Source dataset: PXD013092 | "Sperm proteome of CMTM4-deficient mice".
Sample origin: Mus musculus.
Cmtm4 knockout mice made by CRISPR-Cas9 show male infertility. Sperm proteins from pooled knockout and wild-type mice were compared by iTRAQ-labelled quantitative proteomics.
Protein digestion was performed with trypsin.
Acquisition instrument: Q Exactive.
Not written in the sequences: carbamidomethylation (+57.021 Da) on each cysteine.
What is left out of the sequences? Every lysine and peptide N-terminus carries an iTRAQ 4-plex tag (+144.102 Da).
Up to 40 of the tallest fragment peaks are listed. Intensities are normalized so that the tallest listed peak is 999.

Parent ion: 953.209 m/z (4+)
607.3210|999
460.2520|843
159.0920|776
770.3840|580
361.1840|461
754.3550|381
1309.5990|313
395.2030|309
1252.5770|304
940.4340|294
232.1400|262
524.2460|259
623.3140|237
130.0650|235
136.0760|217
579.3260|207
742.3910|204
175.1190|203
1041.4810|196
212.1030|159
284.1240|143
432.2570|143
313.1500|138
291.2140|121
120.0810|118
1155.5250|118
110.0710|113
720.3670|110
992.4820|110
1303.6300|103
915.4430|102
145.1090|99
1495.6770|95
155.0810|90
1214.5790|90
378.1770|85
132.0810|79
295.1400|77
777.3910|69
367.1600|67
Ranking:
1. SEVFYPGETVVHGPGEATALEWGPNTWMVEYGR (prob. 0.99)
Molecular formula: C171[13C]3H249N42[15N]O52S; Explained intensity: 91%; Backbone bonds with an ion: 17 of 32; Precursor neutral mass: 3808.807 Da
What each peak is: 607.3210 = b4, 460.2520 = b3, 159.0920 = imm(W), 770.3840 = b5, 361.1840 = b2, 754.3550 = y6, 1309.5990 = y11, 395.2030 = y3, 1252.5770 = y10, 940.4340 = y7, 232.1400 = b1, 524.2460 = y4, 623.3140 = y5, 136.0760 = imm(Y), 579.3260 = a4, 742.3910 = a5, 175.1190 = y1, 1041.4810 = y8, 212.1030 = internal PN, 284.1240 = internal PGE, 432.2570 = a3, 313.1500 = internal PNT, 120.0810 = imm(F), 1155.5250 = y9, 110.0710 = imm(H), 992.4820 = b18-H2O++, 915.4430 = b16++, 145.1090 = whole tag, 1495.6770 = y12, 155.0810 = internal PG, 378.1770 = y3-NH3, 295.1400 = internal PNT-H2O